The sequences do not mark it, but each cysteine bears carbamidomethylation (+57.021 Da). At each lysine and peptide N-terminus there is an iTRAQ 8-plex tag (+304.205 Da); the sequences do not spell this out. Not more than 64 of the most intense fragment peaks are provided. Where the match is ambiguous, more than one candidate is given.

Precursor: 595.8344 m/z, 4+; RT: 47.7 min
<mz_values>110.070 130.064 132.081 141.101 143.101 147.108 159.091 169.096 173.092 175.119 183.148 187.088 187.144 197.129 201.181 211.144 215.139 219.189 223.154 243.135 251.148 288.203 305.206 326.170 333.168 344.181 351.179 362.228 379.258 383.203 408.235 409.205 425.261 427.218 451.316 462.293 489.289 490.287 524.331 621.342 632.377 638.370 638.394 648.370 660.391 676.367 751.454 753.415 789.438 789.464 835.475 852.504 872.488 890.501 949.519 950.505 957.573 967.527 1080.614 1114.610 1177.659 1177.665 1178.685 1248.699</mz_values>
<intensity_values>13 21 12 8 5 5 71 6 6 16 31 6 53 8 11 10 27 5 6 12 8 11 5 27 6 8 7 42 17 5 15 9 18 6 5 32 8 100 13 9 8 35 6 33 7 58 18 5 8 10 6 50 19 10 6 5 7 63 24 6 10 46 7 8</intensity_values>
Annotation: 490.29 b(2), 159.09 immonium W, 967.53 y(8), 676.37 b(3), 187.14 internal LT-CO, 852.50 y(7), 1177.67 y(10), 362.23 b(1), 638.37 y(5), 648.37 a(3), 462.29 a(2), 183.15 internal PL-CO, 215.14 internal LT, 326.17 internal PLD, 1080.61 y(9), 872.49 b(5)-H2O, 425.26 y(3), 751.45 y(6), 175.12 y(1), 408.24 y(3)-NH3, 524.33 y(4), 110.07 immonium H, 243.14 internal LE, 288.20 y(2), 890.50 b(5), 211.14 internal PL, 789.46 b(4), 621.34 y(5)-NH3, 1248.70 y(11), 251.15 internal HL, 141.10 internal AP-CO, 344.18 internal TLE, 197.13 internal LT-H2O, 351.18 internal NVH, 427.22 internal PLDT, 949.52 y(8)-H2O, 1114.61 b(7)-H2O, 835.48 y(7)-NH3, 223.15 internal HL-CO, 169.10 internal AP, 950.51 y(8)-NH3
Best candidate: GQWLTLEAPLDTINVHLR, probability 99%
PTMs: only the fixed ones
Calculated mass: 2379.3217 Da
Precursor error: -5.6 ppm
Backbone bonds with an ion: 16 of 17
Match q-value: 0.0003
From protein: Lysosomal alpha-glucosidase (Gaa, P70699)
Location: 803-820
Organism: Mus musculus
Residues whose order the peaks leave open: L6-E7

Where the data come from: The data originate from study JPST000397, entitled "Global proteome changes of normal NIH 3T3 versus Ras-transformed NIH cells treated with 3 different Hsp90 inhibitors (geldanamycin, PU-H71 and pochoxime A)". Sample from Mus musculus. Conditions of this sample: material: cultured fibroblast cells; time: 24 h treatment; medium: DMEM with 10% fetal bovine serum; mixed in run: normal NIH-3T3 and Ras-transformed NIH-3T3 cells treated with vehicle (DMSO), geldanamycin, PU-H71 or pochoxime A. Digestion protease: trypsin. These spectra were measured on TripleTOF 5600.